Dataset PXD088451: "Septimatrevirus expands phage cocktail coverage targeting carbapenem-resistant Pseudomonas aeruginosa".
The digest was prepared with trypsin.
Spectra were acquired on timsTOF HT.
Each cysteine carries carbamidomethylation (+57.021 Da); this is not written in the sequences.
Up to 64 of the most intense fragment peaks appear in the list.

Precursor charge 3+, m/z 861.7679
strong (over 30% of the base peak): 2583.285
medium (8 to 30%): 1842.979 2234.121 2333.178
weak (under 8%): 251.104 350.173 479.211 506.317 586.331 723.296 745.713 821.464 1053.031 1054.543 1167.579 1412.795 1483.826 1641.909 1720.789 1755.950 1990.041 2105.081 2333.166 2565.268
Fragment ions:
y8²⁺: 506.317
y9²⁺ +C: 586.331
y12 +GAL: 1412.795
y13 +A: 1483.826
y15 +GT: 1641.909
y15²⁺: 821.464
y16 +N: 1755.950
y17 +S: 1842.979
y18 +F: 1990.041
y19 +D: 2105.081
y19²⁺: 1053.031
y20 +E: 2234.121
y21 +V: 2333.178
b2 +SY: 251.104
b3 +V: 350.173
b4 +E: 479.211
b6-H2O: 723.296
parent: 2583.285
Rank 1: SYVEDFSNGTAGALCKRPWAVVR
Confidence: 99%
Modifications: only the fixed ones
Chemical formula: C114H175N33O34S
Theoretical neutral mass: 2582.2700 Da
Precursor mass error: +4.6 ppm
Share of listed intensity explained: 92%
Protein: Capsid and scaffold protein (A0A6M4B771)